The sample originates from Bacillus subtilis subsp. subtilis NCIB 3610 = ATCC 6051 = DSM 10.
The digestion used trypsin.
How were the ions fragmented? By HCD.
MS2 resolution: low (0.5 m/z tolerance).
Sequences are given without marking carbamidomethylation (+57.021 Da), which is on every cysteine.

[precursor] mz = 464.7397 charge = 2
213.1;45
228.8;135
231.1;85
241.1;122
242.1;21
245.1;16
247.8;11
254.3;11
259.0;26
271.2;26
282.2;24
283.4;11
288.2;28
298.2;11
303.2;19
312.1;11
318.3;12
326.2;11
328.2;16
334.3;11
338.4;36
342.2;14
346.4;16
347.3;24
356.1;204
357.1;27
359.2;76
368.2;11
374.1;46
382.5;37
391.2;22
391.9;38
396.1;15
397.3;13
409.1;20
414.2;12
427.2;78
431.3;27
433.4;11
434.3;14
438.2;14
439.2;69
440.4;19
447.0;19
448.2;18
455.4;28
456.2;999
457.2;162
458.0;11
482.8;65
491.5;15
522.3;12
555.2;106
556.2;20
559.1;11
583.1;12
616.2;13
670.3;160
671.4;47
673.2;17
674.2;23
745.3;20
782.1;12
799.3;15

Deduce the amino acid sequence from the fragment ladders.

A precursor at m/z 464.7397 with charge 2+ means a neutral mass of 927.465 Da.

From the C-terminus, the y series, with water plus one proton (19.018) as its origin:
y2 288.2: +269.2 = possibly L/I + R (order not shown)
y3 359.2: +71.0 = A
y4 456.2: +97.0 = P
y5 555.2: +99.0 = V
y6 670.3: +115.1 = D
Intact peptide (MH+) less the final y ion: 258.2 = perhaps E + E

b series, N-terminal residue first, counted from a proton (1.007):
b2 259.0: +258.0 = perhaps E + E
b3 374.1: +115.1 = D

The steps fix {258.0}DVPA{269.2}, where a mass stands for residues that they leave open.

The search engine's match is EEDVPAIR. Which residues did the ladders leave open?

258.0 Da is EE, whose residues add up to 258.085.
269.2 Da is IR, whose residues add up to 269.185.
Calculated mass 927.466 Da; observed 927.465 Da.

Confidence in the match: 99%
Explained peaks: 228.8 y4^2; 231.1 a2; 241.1 b2-18; 259.0 b2; 271.2 y2-17; 288.2 y2; 356.1 b3-18; 359.2 y3; 374.1 b3; 439.2 y4-17; 456.2 y4; 457.2 y4 13C; 555.2 y5; 556.2 y5 13C; 670.3 y6; 671.4 y6 13C